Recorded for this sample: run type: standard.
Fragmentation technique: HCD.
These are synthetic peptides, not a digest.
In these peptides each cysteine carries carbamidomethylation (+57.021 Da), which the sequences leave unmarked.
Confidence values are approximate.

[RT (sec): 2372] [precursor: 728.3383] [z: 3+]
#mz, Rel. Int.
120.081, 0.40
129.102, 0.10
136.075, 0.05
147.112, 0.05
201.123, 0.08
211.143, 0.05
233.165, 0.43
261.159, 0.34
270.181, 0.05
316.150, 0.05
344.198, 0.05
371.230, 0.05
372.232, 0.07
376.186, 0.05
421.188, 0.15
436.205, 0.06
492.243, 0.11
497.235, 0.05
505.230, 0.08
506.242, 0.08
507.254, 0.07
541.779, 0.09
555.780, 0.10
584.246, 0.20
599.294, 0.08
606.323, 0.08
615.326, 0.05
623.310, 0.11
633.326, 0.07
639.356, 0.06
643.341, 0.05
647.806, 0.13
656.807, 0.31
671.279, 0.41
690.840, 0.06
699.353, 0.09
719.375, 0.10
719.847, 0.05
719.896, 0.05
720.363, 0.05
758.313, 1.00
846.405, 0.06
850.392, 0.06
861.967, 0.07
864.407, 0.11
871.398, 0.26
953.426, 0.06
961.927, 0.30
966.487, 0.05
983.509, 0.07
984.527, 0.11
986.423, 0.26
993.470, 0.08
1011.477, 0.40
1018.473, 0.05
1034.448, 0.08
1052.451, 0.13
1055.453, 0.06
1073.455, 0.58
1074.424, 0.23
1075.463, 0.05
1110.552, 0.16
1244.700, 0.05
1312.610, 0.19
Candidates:
1. FLDEKSGSFVSDLSSYCNK, 99%
Intensity explained: 76% | Observed mass: 2181.993 Da
Ion assignments:
| m/z | ion |
|---|---|
| 120.081 | F immonium |
| 129.102 | y1-H2O |
| 136.075 | Y immonium |
| 147.112 | y1 |
| 201.123 | LS internal |
| 233.165 | a2 |
| 261.159 | b2 |
| 316.150 | SDL internal |
| 376.186 | b3 |
| 421.188 | y3 |
| 436.205 | y7(2+) |
| 497.235 | b9-H2O(2+) |
| 505.230 | b4 |
| 506.242 | b9(2+) |
| 555.780 | b10(2+) |
| 584.246 | y4 |
| 599.294 | b11(2+) |
| 633.326 | b5 |
| 647.806 | b12-H2O(2+) |
| 656.807 | b12(2+) |
| 671.279 | y5 |
| 720.363 | b6 |
| 758.313 | y6 |
| 846.405 | b8-H2O |
| 864.407 | b8 |
| 871.398 | y7 |
| 953.426 | b17-NH3(2+) |
| 961.927 | b17(2+) |
| 986.423 | y8 |
| 993.470 | b9-H2O |
| 1011.477 | b9 |
| 1018.473 | y18(2+) |
| 1055.453 | y9-H2O |
| 1073.455 | y9 |
| 1110.552 | b10 |
| 1312.610 | b12 |